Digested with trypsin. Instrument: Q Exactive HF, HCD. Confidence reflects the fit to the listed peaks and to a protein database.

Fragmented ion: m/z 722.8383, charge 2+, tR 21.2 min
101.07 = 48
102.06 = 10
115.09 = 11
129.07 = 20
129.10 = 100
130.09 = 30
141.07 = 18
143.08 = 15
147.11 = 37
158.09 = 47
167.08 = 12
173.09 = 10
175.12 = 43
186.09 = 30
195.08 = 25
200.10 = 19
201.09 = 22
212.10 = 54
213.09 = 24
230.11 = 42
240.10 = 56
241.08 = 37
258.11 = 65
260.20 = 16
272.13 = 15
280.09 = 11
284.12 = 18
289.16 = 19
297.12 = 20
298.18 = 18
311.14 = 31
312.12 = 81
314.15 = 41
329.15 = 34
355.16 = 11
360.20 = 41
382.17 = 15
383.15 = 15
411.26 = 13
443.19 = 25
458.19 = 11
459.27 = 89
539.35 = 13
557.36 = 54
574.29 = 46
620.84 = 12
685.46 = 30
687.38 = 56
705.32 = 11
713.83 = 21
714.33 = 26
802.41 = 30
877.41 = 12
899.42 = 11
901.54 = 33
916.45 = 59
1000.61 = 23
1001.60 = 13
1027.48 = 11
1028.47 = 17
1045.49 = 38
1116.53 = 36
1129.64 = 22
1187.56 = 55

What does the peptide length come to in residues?
Its length is 13 residues.

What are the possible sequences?
QEAAENDLDVANR
Estimated probability: 99%

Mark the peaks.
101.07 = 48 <a1>
102.06 = 10 <imm(E)>
115.09 = 11 <int AA-CO>
129.07 = 20 <?>
129.10 = 100 <?>
130.09 = 30 <?>
141.07 = 18 <?>
143.08 = 15 <int AA>
147.11 = 37 <?>
158.09 = 47 <y1-NH3>
167.08 = 12 <?>
173.09 = 10 <int EA-CO>
175.12 = 43 <y1>
186.09 = 30 <?>
195.08 = 25 <?>
200.10 = 19 <?>
201.09 = 22 <int EA>
212.10 = 54 <?>
213.09 = 24 <?>
230.11 = 42 <a2>
240.10 = 56 <b2-H2O>
241.08 = 37 <b2-NH3>
258.11 = 65 <b2>
260.20 = 16 <?>
272.13 = 15 <?>
280.09 = 11 <?>
284.12 = 18 <?>
289.16 = 19 <y2>
297.12 = 20 <?>
298.18 = 18 <?>
311.14 = 31 <b3-H2O>
312.12 = 81 <b3-NH3>
314.15 = 41 <?>
329.15 = 34 <b3>
355.16 = 11 <?>
360.20 = 41 <y3>
382.17 = 15 <b4-H2O>
383.15 = 15 <b4-NH3>
411.26 = 13 <?>
443.19 = 25 <?>
458.19 = 11 <int NDLD>
459.27 = 89 <y4>
539.35 = 13 <?>
557.36 = 54 <?>
574.29 = 46 <y5>
620.84 = 12 <?>
685.46 = 30 <?>
687.38 = 56 <y6>
705.32 = 11 <?>
713.83 = 21 <prec-H2O^2+>
714.33 = 26 <prec-NH3^2+>
802.41 = 30 <y7>
877.41 = 12 <?>
899.42 = 11 <y8-NH3>
901.54 = 33 <?>
916.45 = 59 <y8>
1000.61 = 23 <?>
1001.60 = 13 <?>
1027.48 = 11 <y9-H2O>
1028.47 = 17 <y9-NH3>
1045.49 = 38 <y9>
1116.53 = 36 <y10>
1129.64 = 22 <?>
1187.56 = 55 <y11>
Probably co-isolated: NAQEVTDKPSLIK (2+, m/z 721.90): 147.11 is y1; 186.09 is b2; 260.20 is y2; 314.15 is b3; 443.19 is b4; 557.36 is y5; 685.46 is y6; 901.54 is y8; 1000.61 is y9; 1129.64 is y10